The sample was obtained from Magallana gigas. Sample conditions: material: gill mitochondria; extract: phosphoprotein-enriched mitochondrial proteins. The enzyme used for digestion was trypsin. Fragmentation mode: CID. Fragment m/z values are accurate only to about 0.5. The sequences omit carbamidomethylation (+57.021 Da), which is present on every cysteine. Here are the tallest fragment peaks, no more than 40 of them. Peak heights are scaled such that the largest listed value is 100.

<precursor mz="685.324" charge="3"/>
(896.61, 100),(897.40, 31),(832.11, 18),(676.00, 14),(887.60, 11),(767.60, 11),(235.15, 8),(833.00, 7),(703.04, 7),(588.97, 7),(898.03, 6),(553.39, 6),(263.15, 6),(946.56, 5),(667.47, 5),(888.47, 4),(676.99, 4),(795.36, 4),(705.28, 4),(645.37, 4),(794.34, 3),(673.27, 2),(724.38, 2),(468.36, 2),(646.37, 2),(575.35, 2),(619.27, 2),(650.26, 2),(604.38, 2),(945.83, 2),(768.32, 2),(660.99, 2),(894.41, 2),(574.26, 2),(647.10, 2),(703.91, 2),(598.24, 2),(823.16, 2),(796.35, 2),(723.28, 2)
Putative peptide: YVEEEDLAGIGMSKPEMR, confident, 99%
Modifications: none; Formula: C87H140N22O31S2; Calculated monoisotopic mass: 2052.9496 Da; Intensity explained: 57%; Observed mass: 2052.950 Da
Matched peaks: [(235.15, "a_2"), (263.15, "b_2"), (468.36, "y_8++"), (553.39, "y_10++"), (650.26, "b_5"), (703.04, "y_13++"), (767.60, "y_14++"), (832.11, "y_15++"), (887.60, "y_16-H2O++"), (896.61, "y_16++")]